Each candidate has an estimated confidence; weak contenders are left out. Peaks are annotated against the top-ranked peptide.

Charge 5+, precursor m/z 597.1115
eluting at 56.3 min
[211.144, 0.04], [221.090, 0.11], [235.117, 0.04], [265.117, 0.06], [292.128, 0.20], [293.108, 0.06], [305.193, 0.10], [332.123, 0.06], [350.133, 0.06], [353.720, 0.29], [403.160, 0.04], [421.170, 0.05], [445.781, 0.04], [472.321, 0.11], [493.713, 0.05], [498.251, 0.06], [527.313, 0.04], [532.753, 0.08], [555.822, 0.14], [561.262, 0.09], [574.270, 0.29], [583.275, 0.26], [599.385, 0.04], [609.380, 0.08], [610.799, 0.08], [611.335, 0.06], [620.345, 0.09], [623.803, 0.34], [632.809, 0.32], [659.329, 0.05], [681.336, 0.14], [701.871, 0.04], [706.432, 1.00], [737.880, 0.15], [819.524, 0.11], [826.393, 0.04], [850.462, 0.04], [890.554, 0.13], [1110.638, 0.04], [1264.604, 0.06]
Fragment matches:
211.14 internal PI
221.09 internal GY
235.12 internal PH
292.13 internal GYA
305.19 y5++
332.12 internal YEG-H2O
350.13 internal YEG
353.72 y6++
421.17 internal EGYA
445.78 y8++
472.32 y4+
527.31 y9++
555.82 y10++
609.38 y5+
611.34 y11-H2O++
620.35 y11++
701.87 y12++
706.43 y6+
819.52 y7+
890.55 y8+
1110.64 y10+
Putative peptide: GIVMDSGDGVTHTVPIYEGYALPHAILR
Est. probability: 0.90
Other candidates: none in contention
Precursor error: +3.2 ppm | Matched intensity: 56% | Cleavages seen: 9 of 27 | Order not shown by the fragments: G1-I16, A25-R28

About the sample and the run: organism=Homo sapiens. The sample: material: urine; method: MStern blot, Q Exactive, 75 min gradient, DDA. Fragmentation | HCD.